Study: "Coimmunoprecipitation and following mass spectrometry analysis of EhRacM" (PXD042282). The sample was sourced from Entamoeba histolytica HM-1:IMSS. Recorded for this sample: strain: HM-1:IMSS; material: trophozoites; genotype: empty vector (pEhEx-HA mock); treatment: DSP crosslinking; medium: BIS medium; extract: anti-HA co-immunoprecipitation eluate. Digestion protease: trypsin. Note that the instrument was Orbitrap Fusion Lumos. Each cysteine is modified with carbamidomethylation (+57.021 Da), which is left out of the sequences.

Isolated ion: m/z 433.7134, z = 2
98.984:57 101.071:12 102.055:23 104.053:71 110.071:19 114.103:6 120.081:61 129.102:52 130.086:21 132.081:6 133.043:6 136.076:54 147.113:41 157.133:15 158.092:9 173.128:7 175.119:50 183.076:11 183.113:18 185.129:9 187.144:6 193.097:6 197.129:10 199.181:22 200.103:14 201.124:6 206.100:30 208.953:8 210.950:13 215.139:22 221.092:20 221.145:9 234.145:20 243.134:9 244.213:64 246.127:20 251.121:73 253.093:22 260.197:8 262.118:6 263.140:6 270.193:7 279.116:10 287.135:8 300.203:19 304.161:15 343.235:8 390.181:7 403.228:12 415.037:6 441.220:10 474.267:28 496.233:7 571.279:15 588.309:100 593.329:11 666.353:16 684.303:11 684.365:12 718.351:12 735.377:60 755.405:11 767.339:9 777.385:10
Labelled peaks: 175.119: y1, 304.161: y2, 403.228: y3, 474.267: y4, 588.309: y5, 735.377: y6, 279.116: b2, 158.092: y1-NH3, 287.135: y2-NH3, 571.279: y5-NH3, 718.351: y6-NH3, 251.121: a2, 102.055: imm. E, 104.053: imm. M, 120.081: imm. F
Top candidate: MFNAVER
ID confidence: 99%
Next best: nothing close
Formula: C37H59N11O11S | Monoisotopic mass: 865.4116 Da | Precursor mass error: +0.7 ppm | Share of listed intensity explained: 41% | From protein: Pyruvate, phosphate dikinase (PPDK, P37213) | Location: 565-571 | Measured neutral mass: 865.412 Da